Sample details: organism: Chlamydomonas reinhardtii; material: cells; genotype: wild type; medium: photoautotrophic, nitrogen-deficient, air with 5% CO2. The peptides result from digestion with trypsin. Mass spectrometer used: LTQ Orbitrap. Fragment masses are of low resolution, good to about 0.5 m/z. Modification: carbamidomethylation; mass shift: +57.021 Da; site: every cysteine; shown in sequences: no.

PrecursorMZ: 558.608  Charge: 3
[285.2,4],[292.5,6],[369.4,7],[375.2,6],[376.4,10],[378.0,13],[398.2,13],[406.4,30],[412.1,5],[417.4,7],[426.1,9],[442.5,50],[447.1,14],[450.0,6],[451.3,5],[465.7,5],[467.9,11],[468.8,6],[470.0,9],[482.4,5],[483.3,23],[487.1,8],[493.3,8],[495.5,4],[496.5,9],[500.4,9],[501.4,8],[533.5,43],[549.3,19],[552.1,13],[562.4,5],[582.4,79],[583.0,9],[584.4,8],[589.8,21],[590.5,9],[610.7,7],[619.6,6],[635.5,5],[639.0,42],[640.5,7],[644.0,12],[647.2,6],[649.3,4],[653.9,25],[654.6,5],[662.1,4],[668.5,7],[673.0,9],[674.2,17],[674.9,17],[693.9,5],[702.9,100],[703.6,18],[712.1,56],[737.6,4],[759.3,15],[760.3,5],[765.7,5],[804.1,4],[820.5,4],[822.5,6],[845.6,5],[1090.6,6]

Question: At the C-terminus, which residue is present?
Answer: Arginine [R].

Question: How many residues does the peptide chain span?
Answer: 19 amino acid residues.

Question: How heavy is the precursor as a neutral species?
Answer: The expression (m/z − 1.00728) × 3 evaluates to 1672.802 Da.

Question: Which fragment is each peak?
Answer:
mz,ion
376.4,y4
447.1,y5
584.4,y6
378.0,y8^2+
406.4,y9^2+
582.4,y13^2+
639.0,y14^2+
674.2,y15^2+
702.9,y16^2+
759.3,y17^2+
398.2,b5
1090.6,b13
533.5,y13-H3PO4^2+
589.8,y14-H3PO4^2+
653.9,y16-H3PO4^2+
493.3,b6-H2O
822.5,b11-H3PO4
483.3,a6

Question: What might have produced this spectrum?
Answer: GVIGAIGS(+79.97)GAGGLHAGGSR, probability 99%

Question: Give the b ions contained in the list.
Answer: b5 and b13.

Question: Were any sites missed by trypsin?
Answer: The peptide contains none.

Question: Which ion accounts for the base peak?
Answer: The ion y16^2+ gives the peak at m/z 702.9; it corresponds to the last 16 residues (GAIGSGAGGLHAGGSR), charge 2+.

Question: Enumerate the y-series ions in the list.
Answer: y4, y5, y6, y8, y9, y13, y14, y15, y16 and y17.